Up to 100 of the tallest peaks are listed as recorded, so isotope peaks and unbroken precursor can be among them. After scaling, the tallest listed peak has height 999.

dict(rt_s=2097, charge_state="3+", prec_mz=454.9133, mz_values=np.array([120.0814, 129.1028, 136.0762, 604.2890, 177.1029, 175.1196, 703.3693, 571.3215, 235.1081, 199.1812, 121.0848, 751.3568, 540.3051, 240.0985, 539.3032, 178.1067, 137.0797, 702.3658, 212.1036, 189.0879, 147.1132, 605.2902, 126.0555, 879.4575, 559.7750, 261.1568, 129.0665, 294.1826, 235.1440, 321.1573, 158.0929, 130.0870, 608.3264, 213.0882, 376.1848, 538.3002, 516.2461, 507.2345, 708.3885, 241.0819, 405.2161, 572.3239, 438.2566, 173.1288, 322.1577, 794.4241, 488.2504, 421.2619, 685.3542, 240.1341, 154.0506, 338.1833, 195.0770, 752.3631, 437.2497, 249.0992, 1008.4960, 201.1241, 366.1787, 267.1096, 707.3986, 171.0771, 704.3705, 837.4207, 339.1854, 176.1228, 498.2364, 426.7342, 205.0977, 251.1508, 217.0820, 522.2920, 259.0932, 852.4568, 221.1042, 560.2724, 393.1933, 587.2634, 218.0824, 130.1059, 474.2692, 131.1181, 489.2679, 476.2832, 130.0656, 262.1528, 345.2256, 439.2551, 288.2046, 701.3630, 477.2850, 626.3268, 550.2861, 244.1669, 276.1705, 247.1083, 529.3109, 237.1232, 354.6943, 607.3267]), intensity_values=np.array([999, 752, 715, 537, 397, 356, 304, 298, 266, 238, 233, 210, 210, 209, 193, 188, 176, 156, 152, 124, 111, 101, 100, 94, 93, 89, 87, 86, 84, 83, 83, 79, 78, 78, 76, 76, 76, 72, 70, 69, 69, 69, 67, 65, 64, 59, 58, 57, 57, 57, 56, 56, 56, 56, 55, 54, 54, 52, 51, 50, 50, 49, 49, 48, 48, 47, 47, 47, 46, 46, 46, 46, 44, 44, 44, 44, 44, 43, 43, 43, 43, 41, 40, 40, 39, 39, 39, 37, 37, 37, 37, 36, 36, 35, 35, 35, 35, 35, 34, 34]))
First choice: LLQEKFPNMSR
Reliability: confident
PTMs: none | Theoretical neutral mass: 1361.7126 Da | Bond coverage: 8 of 10 | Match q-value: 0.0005 | Protein match: Suppressor of SWI4 1 homolog (PPAN, Q9NQ55) | Position in protein: 213-223 | Measured neutral mass: 1361.718 Da | Order taken from the database: L1-Q3
Peak annotations:
175.12	y1 +R
262.15	y2 +S
393.19	y3 +M
507.23	y4 +N
604.29	y5 +P
751.36	y6 +F
376.18	y6(2+)
879.46	y7 +K
1008.50	y8 +E
158.09	y1-NH3
587.26	y5-NH3
559.78	y9-H2O(2+)
199.18	a2
405.22	int(EKF)
120.08	imm. F
121.08	imm. F 13C
176.12	y1 13C
560.27	y9-H2O(2+) 13C
605.29	y5 13C
752.36	y6 13C

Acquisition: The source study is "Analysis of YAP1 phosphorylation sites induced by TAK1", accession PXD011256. The biological material was derived from Homo sapiens. Anti-Flag immunoprecipitation of YAP from transfected HEK293T cells, trypsin digestion 16 h, C18 ZipTip desalting; nano-LC (Easy nLC, 12 cm C18 1.9 µm column) on LTQ Orbitrap Elite; label-free phosphosite quantitation by extracted ion chromatograms. Experimental condition: strain: HEK293T; material: cells; genotype: Flag-YAP with HA-TAK1 overexpression; extract: anti-Flag immunoprecipitate (YAP). Enzyme: trypsin. Acquisition: HCD on LTQ Orbitrap Elite.